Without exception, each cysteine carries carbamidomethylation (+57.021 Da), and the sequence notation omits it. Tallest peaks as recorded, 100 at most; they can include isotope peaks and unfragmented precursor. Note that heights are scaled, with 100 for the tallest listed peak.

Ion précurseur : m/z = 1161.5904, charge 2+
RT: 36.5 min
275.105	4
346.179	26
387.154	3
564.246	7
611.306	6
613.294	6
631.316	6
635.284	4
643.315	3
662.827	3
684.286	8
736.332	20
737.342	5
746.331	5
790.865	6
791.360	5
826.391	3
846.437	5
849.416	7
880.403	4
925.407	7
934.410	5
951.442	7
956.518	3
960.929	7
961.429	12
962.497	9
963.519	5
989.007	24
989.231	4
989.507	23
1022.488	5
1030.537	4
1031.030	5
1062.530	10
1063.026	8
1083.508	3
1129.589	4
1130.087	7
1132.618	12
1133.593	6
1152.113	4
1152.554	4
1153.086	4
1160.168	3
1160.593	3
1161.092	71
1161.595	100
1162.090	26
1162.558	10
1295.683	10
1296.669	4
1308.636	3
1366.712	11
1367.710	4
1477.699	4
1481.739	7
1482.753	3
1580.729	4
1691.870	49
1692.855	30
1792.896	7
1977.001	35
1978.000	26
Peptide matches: {"VVM[Oxidation]PSTPLDAYGLLITACQEK": 0.99}
PTMs: oxidation on M3; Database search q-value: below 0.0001; Protein match: 2-oxoisovalerate dehydrogenase complex, E1 component, beta subunit (MXAN_4565, Q1D3P0)
Labelled peaks: {"1161.595": "parent++", "1691.870": "y15+", "1977.001": "y18+", "1978.000": "y18+ isotope", "346.179": "b3+", "1162.090": "parent++ isotope", "989.007": "y18++", "989.507": "y18++ isotope", "736.332": "y6+", "1132.618": "y10+", "1366.712": "y12+", "1295.683": "y11+", "1062.530": "y19++", "962.497": "y8+", "1063.026": "y19++ isotope", "1130.087": "parent-CH4SO++ isotope", "849.416": "y7+", "564.246": "y4+", "1792.896": "y16+", "1481.739": "y13+", "611.306": "PSTPLD internal", "631.316": "b6+", "613.294": "b6-H2O+", "846.437": "y15++", "737.342": "y6+ isotope", "963.519": "b10-CH4SO+", "1367.710": "y12+ isotope", "1153.086": "parent-NH3++", "1129.589": "parent-CH4SO++", "635.284": "y5+", "1482.753": "y13+ isotope"}

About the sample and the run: organism=Myxococcus xanthus DK 1622. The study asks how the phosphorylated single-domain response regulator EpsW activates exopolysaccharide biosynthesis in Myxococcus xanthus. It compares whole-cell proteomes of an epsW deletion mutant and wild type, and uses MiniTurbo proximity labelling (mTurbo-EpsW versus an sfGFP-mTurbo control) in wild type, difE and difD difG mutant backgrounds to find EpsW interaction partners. Recorded for this sample: strain: DK1622 background; material: cells. The digestion used trypsin. Precursors were fragmented using HCD; instrument: Orbitrap Exploris 480.